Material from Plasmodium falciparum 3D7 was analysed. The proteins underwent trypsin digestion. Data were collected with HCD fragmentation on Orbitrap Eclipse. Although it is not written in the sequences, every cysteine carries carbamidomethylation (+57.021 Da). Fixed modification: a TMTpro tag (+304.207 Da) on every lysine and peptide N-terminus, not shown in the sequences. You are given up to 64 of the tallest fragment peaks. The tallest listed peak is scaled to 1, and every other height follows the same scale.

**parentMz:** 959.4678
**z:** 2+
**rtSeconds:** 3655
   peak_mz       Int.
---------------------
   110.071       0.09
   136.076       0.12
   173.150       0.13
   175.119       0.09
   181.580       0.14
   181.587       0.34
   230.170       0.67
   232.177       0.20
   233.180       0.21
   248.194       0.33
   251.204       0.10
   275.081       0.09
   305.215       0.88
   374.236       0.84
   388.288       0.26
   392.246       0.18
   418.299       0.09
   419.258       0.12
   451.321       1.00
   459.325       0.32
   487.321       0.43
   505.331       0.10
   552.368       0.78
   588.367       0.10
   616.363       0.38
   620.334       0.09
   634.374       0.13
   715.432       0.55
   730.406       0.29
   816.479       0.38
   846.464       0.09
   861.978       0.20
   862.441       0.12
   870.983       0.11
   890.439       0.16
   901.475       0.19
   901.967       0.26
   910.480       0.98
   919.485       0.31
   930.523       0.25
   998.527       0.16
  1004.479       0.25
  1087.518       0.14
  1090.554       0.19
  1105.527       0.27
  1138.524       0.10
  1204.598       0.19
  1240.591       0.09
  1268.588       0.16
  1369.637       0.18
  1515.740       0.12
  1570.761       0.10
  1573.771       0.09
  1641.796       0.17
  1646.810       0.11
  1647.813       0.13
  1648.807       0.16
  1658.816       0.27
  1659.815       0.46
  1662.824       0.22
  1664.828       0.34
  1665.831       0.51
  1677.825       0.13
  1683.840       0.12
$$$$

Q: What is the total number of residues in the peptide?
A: Length: 10 residues.

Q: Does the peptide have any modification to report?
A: Yes, record phosphorylation on S1.

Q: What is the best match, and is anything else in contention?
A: S[+79.9663]LENCNTYTK
Confidence: 0.99

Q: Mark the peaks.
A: 451.321 is y1; 552.368 is y2; 715.432 is y3; 816.479 is y4; 930.523 is y5; 1090.554 is y6; 1204.598 is y7; 487.321 is b2-H3PO4; 616.363 is b3-H3PO4; 730.406 is b4-H3PO4; 890.439 is b5-H3PO4; 1004.479 is b6-H3PO4; 1105.527 is b7-H3PO4; 1268.588 is b8-H3PO4; 1369.637 is b9-H3PO4; 910.480 is prec-H3PO4 2+; 136.076 is imm Y; 305.215 is whole tag

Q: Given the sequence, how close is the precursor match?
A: The mass error is +0.5 ppm, as the calculated m/z is 959.4673.

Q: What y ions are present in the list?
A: y1, y2, y3, y4, y5, y6 and y7.